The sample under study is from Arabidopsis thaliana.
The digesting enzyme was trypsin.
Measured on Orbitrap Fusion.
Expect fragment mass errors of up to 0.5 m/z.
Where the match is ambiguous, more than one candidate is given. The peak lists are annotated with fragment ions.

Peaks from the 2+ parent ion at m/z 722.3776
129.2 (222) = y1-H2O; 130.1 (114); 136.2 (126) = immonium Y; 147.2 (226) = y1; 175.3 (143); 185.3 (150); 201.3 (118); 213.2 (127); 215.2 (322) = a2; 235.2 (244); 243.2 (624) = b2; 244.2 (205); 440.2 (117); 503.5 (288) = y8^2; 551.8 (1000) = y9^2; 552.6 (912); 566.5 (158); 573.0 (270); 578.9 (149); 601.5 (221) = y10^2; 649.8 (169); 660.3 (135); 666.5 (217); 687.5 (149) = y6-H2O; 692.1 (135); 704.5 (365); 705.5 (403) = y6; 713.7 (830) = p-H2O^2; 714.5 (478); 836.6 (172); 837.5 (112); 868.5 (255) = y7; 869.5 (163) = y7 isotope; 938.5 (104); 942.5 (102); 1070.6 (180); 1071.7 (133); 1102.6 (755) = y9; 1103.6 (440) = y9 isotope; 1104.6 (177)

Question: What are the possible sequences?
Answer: ELVPHYLQESTK
ID confidence: 0.99